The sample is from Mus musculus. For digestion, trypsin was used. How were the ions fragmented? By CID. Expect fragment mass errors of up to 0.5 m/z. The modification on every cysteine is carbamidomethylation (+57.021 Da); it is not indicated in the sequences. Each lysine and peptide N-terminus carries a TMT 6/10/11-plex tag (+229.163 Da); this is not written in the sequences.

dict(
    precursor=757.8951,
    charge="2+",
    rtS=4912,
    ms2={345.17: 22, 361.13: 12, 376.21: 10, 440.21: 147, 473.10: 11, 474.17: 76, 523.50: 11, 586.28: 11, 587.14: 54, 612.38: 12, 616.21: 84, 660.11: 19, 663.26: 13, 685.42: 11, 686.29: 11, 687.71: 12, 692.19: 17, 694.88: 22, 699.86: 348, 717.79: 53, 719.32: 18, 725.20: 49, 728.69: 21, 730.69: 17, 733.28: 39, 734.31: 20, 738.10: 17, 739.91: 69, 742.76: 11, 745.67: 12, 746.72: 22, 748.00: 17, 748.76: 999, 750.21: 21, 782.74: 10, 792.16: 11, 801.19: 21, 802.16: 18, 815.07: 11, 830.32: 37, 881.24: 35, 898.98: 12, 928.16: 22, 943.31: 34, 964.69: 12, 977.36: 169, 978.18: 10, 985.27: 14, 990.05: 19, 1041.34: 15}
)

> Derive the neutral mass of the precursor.
1513.776 Da, from (m/z − 1.00728) × 2.

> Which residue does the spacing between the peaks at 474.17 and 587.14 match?
The distance between the peaks is 112.97, which fits the residue mass of leucine or isoleucine (L/I), 113.08.

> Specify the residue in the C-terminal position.
R (arginine).

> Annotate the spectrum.
y4+ = 440.21 | b2+ = 474.17 | b3+ = 587.14 | y7-H3PO4+ = 733.28 | prec-H2O++ = 748.76 | y8-H3PO4+ = 830.32 | b7-H3PO4+ = 977.36 | b7-H3PO4+ isotope = 978.18

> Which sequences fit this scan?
{"EDLPPLT(+79.97)PPAR": "98%"}

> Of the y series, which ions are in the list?
y4.

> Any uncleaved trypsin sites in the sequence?
Missed sites: 0.